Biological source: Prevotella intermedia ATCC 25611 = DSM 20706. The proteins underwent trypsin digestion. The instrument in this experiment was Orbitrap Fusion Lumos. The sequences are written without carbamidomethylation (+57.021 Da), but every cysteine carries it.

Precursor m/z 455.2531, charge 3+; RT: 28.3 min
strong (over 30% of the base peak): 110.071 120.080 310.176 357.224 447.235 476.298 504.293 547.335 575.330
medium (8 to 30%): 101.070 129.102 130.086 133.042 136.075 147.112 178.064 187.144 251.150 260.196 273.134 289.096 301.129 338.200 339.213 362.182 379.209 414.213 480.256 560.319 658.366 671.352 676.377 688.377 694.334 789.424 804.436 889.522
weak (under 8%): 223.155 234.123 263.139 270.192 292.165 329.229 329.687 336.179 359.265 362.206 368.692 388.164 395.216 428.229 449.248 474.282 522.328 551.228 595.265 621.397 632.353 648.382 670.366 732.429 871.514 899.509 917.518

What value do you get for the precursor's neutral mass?
1362.737 Da, i.e. (m/z − 1.00728) × 3.

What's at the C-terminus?
Lysine [K].

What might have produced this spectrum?
  RLSFATQLHYK [confident, 99%]

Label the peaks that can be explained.
Q immonium (101.070), H immonium (110.071), F immonium (120.080), y1-H2O (129.102), y1-NH3 (130.086), Y immonium (136.075), y1 (147.112), int. LH-CO (223.155), int. LH (251.150), b2 (270.192), int. HY-CO (273.134), y2-H2O (292.165), int. HY (301.129), y2 (310.176), a3 (329.229), b6-H2O 2+ (329.687), y5-NH3 2+ (336.179), b3-H2O (339.213), b3 (357.224), int. QLH (379.209), y6 2+ (395.216), int. LHY (414.213), y3 (447.235), p-H2O 3+ (449.248), a4 (476.298), int. TQLH (480.256), b4 (504.293), a5 (547.335), y4 (560.319), b5 (575.330), a6 (648.382), b6-H2O (658.366), y5-NH3 (671.352), b6 (676.377), y5 (688.377), y6 (789.424), b7 (804.436), a8 (889.522), b8-H2O (899.509), b8 (917.518)

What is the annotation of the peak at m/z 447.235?
At m/z 447.235: y3, corresponding to the last 3 residues (HYK), charge 1+.

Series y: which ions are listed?
y1, y2, y3, y4, y5 and y6.